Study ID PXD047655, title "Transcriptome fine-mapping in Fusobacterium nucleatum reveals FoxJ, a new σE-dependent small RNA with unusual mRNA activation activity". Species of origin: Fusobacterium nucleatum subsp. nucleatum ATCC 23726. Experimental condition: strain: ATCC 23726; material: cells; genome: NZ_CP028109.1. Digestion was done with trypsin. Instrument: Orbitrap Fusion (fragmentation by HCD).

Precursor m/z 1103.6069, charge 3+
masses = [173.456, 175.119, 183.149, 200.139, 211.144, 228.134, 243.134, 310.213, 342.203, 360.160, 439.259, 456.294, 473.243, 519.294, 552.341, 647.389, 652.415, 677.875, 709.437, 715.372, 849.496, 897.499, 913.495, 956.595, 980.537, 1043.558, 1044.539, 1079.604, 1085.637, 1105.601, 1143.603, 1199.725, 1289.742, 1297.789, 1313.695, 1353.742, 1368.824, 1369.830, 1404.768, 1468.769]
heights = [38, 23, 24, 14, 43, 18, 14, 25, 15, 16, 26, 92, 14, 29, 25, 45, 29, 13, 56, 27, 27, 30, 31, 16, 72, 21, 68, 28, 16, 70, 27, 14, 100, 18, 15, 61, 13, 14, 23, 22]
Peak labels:
175.119,y1 +R
456.294,y4 +PAI
652.415,y6 +PV
709.437,y7 +G
897.499,y9 +GM
1044.539,y10 +M[Oxidation]
1143.603,y11 +V
1353.742,y13 +PL
1468.769,y14 +D
519.294,b4
647.389,b5 +K
956.595,b8 +PLV
1085.637,b9 +E
1297.789,b11 +IV
1368.824,b12 +A
980.537,y10-64
1079.604,y11-64
1289.742,y13-64
1404.768,y14-64
183.149,internal PL-28
200.139,internal NL-28
211.144,internal PL
228.134,internal NL
243.134,internal EI
310.213,internal PLV
342.203,internal LVE
439.259,internal PLVE
552.341,internal PLVEI
1369.830,b12 iso1
Call: KYNLKPLVEIVATGTGGVDPLVM[Oxidation]GMGPVPAIR (low); KYNLKPLVEIVATGTGGVDPLVMGM[Oxidation]GPVPAIR (low)
Protein: Acetyl-CoA C-acetyltransferase (atoB, D5RE94)
Taxon: Fusobacterium nucleatum
Neutral mass: 3307.799 Da